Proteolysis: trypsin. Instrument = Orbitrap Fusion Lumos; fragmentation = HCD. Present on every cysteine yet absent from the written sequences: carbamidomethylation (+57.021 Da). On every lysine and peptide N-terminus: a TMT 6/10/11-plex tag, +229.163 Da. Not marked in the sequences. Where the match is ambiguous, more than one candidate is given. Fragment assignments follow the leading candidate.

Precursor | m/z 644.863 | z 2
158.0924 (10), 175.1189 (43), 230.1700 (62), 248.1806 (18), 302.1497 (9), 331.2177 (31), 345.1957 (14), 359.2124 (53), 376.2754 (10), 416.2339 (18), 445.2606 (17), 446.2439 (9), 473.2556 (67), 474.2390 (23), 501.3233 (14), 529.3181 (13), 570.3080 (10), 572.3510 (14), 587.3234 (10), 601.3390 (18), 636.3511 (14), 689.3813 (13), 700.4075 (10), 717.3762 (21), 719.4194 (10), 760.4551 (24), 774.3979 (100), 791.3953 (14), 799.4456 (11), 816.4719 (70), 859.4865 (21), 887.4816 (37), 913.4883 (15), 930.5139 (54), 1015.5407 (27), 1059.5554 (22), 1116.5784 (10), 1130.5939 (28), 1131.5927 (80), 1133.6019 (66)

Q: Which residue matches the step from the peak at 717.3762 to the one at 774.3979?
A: The separation is 57.0217, consistent with glycine (G) at residue mass 57.0215.

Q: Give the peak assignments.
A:
b5	774.40
y7	816.47
b2	473.26
intact tag	230.17
y8	930.51
b1	359.21
y1	175.12
b6	887.48
a1	331.22
b7	1015.54
a6	859.49
b4	717.38
a2	445.26
y8-NH3	913.49
y5	572.35
prec-NH3++	636.35
a4	689.38
y7-NH3	799.45
y1-NH3	158.09
b3	570.31
y6	719.42
int PFG	302.15

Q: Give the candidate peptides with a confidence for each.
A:
1) ENPFGIQVR, secure

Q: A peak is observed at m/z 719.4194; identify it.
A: mz=719.4194; ion=y6; description=the last 6 residues (FGIQVR), charge 1+

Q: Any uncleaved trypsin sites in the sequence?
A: Zero missed sites.